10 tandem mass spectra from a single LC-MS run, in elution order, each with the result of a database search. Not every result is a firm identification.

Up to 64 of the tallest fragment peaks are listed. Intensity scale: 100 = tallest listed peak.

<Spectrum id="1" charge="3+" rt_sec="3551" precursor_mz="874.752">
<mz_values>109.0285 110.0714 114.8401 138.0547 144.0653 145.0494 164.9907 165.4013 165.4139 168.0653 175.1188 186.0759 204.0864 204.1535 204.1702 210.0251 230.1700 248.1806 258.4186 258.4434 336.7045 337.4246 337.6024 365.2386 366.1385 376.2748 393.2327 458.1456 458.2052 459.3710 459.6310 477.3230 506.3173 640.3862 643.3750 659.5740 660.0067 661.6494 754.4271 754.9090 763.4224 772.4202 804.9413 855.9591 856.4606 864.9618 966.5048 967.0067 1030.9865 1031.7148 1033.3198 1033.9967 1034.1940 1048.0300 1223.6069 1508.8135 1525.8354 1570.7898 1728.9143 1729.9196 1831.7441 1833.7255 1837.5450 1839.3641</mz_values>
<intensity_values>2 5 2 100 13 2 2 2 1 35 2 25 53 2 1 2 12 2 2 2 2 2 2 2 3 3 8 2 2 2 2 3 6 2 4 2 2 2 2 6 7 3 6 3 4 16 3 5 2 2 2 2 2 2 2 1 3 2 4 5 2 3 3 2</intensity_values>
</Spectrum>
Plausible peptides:
1) (tmt)-YIHEN(HexNAc3Hex3)YTK(tmt) via the M+1 peak: good
Explained peaks:
- 138.05: HexNAc fragment oxonium
- 204.09: HexNAc oxonium
- 168.07: HexNAc-2H2O oxonium
- 186.08: HexNAc-H2O oxonium
- 864.96: Y1++
- 144.07: HexNAc fragment oxonium
- 230.17: tag ion
- 393.23: b1+
- 763.42: Y0++
- 506.32: b2+
- 1729.92: Y1+ M+1
- 967.01: Y2++ M+1
- 110.07: imm. H
- 643.38: b3+
- 1728.91: Y1+
- 376.27: y1+
- 966.50: Y2++
- 477.32: y2+
- 366.14: HexHexNAc oxonium
- 1525.84: Y0+
- 772.42: b4+
- 754.43: y4+
- 365.24: a1+
- 640.39: y3+

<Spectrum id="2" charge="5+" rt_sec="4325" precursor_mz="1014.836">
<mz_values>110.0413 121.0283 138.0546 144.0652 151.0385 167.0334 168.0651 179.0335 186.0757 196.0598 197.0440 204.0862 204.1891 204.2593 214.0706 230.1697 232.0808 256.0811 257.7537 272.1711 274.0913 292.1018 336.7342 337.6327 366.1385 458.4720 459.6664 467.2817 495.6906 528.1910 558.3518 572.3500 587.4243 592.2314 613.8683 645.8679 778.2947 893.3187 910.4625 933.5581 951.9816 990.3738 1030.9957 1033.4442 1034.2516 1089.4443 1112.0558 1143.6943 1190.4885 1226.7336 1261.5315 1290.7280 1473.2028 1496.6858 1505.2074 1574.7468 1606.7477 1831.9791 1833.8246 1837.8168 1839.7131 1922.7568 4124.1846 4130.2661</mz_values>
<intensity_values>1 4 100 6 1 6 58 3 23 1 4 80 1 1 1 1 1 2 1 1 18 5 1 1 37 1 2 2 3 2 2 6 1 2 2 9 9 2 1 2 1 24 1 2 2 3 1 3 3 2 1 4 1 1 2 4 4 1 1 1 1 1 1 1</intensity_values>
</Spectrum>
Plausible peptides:
1) (tmt)-K(tmt)VSC(cam)PIM(ox)PC(cam)SNATVPDGEC(cam)C(cam)PR with an N-glycan of about 2061 Da, composition not settled: good
Explained peaks:
- 138.05: HexNAc fragment oxonium
- 204.09: HexNAc oxonium
- 168.07: HexNAc-2H2O oxonium
- 366.14: HexHexNAc oxonium
- 990.37: y8+
- 186.08: HexNAc-H2O oxonium
- 778.29: y6+
- 645.87: b7++
- 572.35: b6++
- 144.07: HexNAc fragment oxonium
- 1290.73: b7+
- 1606.75: Y1++
- 1190.49: y10+
- 495.69: y8++
- 1089.44: y9+
- 1143.69: b6+
- 467.28: b4++
- 528.19: Hex2HexNAc oxonium
- 1505.21: Y0++
- 592.23: y4+
- 933.56: b4+
- 1226.73: b7-CH4SO+
- 893.32: y7+
- 910.46: b12++
- 272.17: y2+
- 951.98: b13-H2O++
- 587.42: b1+
- 230.17: tag ion
- 1261.53: y11+

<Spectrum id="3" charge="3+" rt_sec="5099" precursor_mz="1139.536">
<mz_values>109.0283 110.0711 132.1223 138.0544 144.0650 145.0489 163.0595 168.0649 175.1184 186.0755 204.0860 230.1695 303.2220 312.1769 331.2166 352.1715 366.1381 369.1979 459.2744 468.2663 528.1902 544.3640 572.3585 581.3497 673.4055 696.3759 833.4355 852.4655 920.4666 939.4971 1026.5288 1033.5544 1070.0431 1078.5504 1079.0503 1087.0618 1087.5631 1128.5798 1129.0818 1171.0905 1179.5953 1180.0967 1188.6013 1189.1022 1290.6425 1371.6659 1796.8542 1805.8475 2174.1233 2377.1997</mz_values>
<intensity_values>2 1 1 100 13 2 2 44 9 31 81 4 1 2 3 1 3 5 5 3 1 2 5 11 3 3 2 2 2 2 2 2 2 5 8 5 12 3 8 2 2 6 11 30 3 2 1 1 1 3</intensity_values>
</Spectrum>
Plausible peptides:
1) (tmt)-TQLTC(cam)SLNSSGVDIVGHR with an N-glycan of about 1241 Da, composition not settled, taking the precursor as the M+2 isotope peak: good
Explained peaks:
- 138.05: HexNAc fragment oxonium
- 204.09: HexNAc oxonium
- 168.06: HexNAc-2H2O oxonium
- 186.08: HexNAc-H2O oxonium
- 1189.10: Y1++ M+1
- 144.07: HexNAc fragment oxonium
- 1087.56: Y0++ M+1
- 1188.60: Y1++
- 581.35: y5+
- 175.12: y1+
- 459.27: b2+
- 1087.06: Y0++
- 572.36: b3+
- 369.20: y3+
- 230.17: tag ion
- 366.14: HexHexNAc oxonium
- 331.22: b1+
- 673.41: b4+
- 696.38: y6+
- 468.27: y4+
- 920.47: b6+
- 1026.53: y10+
- 833.44: b5+
- 939.50: y9+
- 1033.55: b7+
- 544.36: a3+
- 312.18: y2+
- 852.47: y8+
- 110.07: imm. H
- 352.17: y3-NH3+
- 528.19: Hex2HexNAc oxonium
- 303.22: a1+

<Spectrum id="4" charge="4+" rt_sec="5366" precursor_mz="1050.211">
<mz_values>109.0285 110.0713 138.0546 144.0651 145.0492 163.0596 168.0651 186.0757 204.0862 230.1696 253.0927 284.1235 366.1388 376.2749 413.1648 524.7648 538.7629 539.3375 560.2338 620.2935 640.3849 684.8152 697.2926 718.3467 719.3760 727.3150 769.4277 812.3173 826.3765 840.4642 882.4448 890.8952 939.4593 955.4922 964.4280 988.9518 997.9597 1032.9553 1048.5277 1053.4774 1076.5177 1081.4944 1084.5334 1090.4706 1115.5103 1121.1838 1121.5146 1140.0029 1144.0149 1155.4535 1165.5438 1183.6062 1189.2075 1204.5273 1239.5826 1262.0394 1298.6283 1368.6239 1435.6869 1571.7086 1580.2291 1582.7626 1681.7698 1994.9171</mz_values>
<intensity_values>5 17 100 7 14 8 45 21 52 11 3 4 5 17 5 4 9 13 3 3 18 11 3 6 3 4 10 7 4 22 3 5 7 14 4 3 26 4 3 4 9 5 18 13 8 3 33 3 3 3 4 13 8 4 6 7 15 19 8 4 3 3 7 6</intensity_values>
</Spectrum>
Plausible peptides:
1) (tmt)-NATYGHYEPGEEFHDVEDAETYK(tmt) with an N-glycan of about 1038 Da, composition not settled: good
Explained peaks:
- 138.05: HexNAc fragment oxonium
- 204.09: HexNAc oxonium
- 168.07: HexNAc-2H2O oxonium
- 1121.51: Y1+++
- 997.96: y15++
- 840.46: y5+
- 186.08: HexNAc-H2O oxonium
- 640.38: y3+
- 1084.53: y7+
- 110.07: imm. H
- 376.27: y1+
- 1298.63: y9+
- 955.49: y6+
- 1183.61: y8+
- 539.34: y2+
- 230.17: tag ion
- 769.43: y4+
- 1435.69: y10+
- 1189.21: Y2+++
- 144.07: HexNAc fragment oxonium
- 1681.77: Y1++
- 718.35: y10++
- 1994.92: y15+
- 413.16: int. EPGE
- 366.14: HexHexNAc oxonium
- 1165.54: b8+
- 1053.48: y16-H2O++
- 284.12: int. EPG
- 1580.23: Y0++
- 697.29: int. PGEEFH
- 560.23: int. PGEEF
- 253.09: int. HD
- 1582.76: y11+
- 1144.01: y17++

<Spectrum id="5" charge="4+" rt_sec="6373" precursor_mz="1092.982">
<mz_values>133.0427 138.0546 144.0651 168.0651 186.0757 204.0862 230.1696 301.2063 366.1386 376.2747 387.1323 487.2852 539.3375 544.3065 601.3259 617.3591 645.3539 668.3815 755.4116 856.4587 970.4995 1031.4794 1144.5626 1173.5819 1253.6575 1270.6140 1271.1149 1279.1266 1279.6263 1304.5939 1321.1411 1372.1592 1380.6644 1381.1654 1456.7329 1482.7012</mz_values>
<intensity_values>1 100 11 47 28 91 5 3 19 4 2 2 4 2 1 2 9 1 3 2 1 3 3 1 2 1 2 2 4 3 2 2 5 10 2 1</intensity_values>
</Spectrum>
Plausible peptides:
1) (tmt)-AWGTPC(cam)ELC(cam)PSVNTSEYK(tmt), glycosylated (about 1810 Da of glycan, composition uncertain), taking the precursor as the M+2 isotope peak: good
Explained peaks:
- 138.05: HexNAc fragment oxonium
- 204.09: HexNAc oxonium
- 168.07: HexNAc-2H2O oxonium
- 186.08: HexNAc-H2O oxonium
- 366.14: HexHexNAc oxonium
- 144.07: HexNAc fragment oxonium
- 1381.17: Y1++ M+1
- 645.35: b4+
- 230.17: tag ion
- 1380.66: Y1++
- 1279.63: Y0++ M+1
- 376.27: y1+
- 539.34: y2+
- 1031.48: b7+
- 301.21: b1+
- 1304.59: b9+
- 755.41: y4+
- 1144.56: b8+
- 487.29: b2+
- 544.31: b3+
- 1279.13: Y0++
- 856.46: y5+
- 617.36: a4+
- 387.13: int. PC(cam)E
- 1253.66: y9+
- 668.38: y3+
- 133.04: imm. C(cam)
- 970.50: y6+

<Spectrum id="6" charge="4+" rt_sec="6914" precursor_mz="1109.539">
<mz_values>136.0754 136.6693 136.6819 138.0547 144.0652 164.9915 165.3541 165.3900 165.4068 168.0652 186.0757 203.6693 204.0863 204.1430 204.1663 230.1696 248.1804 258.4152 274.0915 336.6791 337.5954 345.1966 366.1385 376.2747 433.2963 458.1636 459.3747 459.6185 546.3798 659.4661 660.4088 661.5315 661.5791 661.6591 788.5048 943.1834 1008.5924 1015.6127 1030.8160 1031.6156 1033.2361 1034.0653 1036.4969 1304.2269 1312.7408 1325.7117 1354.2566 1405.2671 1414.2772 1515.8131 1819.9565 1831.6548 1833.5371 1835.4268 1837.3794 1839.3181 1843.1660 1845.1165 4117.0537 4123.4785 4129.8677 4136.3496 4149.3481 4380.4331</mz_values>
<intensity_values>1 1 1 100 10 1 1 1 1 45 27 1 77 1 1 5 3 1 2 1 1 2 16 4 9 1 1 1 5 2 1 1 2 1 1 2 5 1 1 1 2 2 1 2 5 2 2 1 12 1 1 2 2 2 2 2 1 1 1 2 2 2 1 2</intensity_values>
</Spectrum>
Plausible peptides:
1) (tmt)-DIK(tmt)EAGNITTDGYEILGK(tmt) with an N-glycan of about 1810 Da, composition not settled, taking the precursor as the M+1 isotope peak: good
Explained peaks:
- 138.05: HexNAc fragment oxonium
- 204.09: HexNAc oxonium
- 168.07: HexNAc-2H2O oxonium
- 186.08: HexNAc-H2O oxonium
- 366.14: HexHexNAc oxonium
- 1414.28: Y1++
- 144.07: HexNAc fragment oxonium
- 433.30: y2+
- 1008.59: y7+
- 230.17: tag ion
- 546.38: y3+
- 1312.74: Y0++
- 376.27: y1+
- 659.47: y4+
- 1325.71: y10+
- 345.20: b1+
- 943.18: Y1+++
- 788.50: y5+
- 1515.81: Y2++
- 1015.61: b5+
- 1819.96: b13-NH3+
- 136.08: imm. Y

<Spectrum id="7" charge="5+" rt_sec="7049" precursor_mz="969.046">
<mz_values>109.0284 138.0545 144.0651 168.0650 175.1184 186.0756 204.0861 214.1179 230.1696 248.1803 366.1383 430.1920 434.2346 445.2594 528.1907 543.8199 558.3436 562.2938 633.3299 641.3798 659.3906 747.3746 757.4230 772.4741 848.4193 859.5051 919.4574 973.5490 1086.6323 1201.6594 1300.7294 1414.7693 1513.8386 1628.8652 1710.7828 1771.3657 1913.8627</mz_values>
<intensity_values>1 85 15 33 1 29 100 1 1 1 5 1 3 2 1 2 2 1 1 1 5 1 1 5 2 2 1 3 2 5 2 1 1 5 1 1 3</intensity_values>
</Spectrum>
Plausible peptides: no confident match

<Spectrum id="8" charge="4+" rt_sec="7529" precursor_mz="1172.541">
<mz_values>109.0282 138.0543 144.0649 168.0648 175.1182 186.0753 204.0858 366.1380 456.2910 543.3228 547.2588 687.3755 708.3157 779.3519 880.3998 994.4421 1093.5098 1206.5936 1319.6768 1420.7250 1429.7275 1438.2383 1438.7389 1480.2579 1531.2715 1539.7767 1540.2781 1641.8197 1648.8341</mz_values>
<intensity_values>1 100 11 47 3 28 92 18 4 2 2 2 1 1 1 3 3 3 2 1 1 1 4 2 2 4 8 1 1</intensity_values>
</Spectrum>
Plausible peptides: unidentified

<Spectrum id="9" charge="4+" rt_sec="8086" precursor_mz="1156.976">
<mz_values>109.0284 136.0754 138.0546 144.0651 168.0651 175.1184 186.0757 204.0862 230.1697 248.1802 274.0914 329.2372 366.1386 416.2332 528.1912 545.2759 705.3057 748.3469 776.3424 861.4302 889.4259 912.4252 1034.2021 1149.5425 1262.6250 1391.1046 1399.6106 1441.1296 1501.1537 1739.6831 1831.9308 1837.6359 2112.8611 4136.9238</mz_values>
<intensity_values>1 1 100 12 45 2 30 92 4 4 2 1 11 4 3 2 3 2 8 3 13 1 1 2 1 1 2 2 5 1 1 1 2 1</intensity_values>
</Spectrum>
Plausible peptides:
1) (tmt)-ADEC(cam)ALPYLGATC(cam)YC(cam)DLFC(cam)N(HexNAc5Hex5)R via the M+1 peak: good
Explained peaks:
- 138.05: HexNAc fragment oxonium
- 204.09: HexNAc oxonium
- 168.07: HexNAc-2H2O oxonium
- 186.08: HexNAc-H2O oxonium
- 889.43: b6+
- 144.07: HexNAc fragment oxonium
- 366.14: HexHexNAc oxonium
- 776.34: b5+
- 1501.15: Y1++
- 230.17: tag ion
- 416.23: b2+
- 705.31: b4+
- 528.19: Hex2HexNAc oxonium
- 861.43: a6+
- 175.12: y1+
- 748.35: a5+
- 1149.54: b8+
- 1399.61: Y0++
- 545.28: b3+
- 136.08: imm. Y
- 1262.63: b9+

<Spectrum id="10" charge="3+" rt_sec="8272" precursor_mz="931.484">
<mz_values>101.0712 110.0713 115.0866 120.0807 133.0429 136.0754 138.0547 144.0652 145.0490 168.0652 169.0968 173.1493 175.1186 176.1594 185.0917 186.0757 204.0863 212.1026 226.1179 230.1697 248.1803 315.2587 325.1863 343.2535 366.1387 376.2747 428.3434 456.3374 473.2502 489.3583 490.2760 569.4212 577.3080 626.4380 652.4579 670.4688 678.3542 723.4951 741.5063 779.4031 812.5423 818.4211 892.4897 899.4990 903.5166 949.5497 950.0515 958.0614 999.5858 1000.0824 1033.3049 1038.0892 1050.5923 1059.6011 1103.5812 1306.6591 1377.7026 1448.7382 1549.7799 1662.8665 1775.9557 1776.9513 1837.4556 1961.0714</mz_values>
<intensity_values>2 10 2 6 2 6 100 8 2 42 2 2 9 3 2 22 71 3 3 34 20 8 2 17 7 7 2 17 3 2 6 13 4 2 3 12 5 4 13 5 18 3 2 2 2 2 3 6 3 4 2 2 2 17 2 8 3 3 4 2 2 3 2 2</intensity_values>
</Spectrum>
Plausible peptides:
1) (tmt)-LLLTAAPNLTTSPAFR with an N-glycan of about 876 Da, composition not settled, taking the precursor as the M+1 isotope peak: good
Explained peaks:
- 138.05: HexNAc fragment oxonium
- 204.09: HexNAc oxonium
- 168.07: HexNAc-2H2O oxonium
- 230.17: tag ion
- 186.08: HexNAc-H2O oxonium
- 812.54: b6+
- 343.25: b1+
- 1059.60: Y1++
- 456.34: b2+
- 741.51: b5+
- 569.42: b3+
- 670.47: b4+
- 175.12: y1+
- 315.26: a1+
- 144.07: HexNAc fragment oxonium
- 366.14: HexHexNAc oxonium
- 490.28: y4+
- 958.06: Y0++
- 120.08: imm. F
- 779.40: y7+
- 678.35: y6+
- 723.50: b5-H2O+
- 577.31: y5+
- 473.25: y4-NH3+
- 652.46: b4-H2O+
- 212.10: int. PN
- 428.34: a2+
- 1103.58: y10+
- 169.10: int. AP
- 185.09: int. SP
- 892.49: y8+
- 325.19: int. PNL

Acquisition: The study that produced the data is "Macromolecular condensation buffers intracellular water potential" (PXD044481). Organism(s): Mus musculus. The digest was prepared with trypsin. Instrument: Q Exactive; fragmentation: HCD.